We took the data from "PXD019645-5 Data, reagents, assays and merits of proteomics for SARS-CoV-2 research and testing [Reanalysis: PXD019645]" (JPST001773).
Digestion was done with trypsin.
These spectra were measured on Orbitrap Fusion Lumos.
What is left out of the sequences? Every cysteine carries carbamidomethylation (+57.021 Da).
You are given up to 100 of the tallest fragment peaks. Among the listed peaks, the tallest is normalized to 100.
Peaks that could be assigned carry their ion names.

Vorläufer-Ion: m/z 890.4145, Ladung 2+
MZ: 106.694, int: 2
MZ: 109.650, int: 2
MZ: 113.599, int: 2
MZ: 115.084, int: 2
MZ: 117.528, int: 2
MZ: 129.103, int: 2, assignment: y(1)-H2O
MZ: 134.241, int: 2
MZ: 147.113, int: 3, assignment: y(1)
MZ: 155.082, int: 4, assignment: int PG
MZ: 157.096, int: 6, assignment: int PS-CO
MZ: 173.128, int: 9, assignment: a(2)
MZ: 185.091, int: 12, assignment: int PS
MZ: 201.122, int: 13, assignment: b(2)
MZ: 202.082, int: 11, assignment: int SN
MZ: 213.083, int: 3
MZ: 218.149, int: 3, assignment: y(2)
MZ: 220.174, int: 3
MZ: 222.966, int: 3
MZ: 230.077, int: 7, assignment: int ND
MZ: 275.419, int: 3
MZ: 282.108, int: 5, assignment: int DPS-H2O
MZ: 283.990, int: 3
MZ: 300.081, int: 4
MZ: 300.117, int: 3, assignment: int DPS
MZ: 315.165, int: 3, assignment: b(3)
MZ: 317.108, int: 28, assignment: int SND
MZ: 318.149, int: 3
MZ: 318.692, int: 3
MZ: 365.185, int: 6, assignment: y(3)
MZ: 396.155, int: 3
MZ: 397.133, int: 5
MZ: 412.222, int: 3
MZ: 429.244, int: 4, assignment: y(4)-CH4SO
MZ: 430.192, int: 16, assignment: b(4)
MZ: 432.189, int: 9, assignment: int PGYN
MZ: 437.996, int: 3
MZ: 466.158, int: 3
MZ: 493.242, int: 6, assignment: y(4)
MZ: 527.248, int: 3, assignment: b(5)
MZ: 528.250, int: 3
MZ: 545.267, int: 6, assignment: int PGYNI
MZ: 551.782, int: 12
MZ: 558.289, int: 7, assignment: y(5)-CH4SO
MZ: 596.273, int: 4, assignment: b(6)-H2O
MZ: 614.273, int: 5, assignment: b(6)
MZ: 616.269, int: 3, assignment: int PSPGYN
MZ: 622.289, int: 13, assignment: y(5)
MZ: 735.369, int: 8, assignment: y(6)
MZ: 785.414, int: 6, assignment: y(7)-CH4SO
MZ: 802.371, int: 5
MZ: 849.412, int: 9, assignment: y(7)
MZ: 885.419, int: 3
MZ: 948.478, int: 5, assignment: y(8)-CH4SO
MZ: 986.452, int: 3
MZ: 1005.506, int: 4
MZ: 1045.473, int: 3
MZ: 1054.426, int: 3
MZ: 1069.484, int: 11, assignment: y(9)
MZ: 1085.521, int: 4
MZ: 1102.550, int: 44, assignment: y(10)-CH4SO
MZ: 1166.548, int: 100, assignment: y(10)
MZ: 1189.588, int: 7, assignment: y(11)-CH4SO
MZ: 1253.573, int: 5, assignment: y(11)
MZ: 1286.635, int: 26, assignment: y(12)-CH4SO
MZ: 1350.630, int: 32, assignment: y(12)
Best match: ISNDPSPGYNIEQM(ox)AK
Reliability: 0.99
Other contenders: none found
Modified residues: oxidation on M14; Formula: C75H118N20O28S; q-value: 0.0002; Neutral mass: 1778.814 Da; Order not shown by the fragments: I1-S2, G8-Y9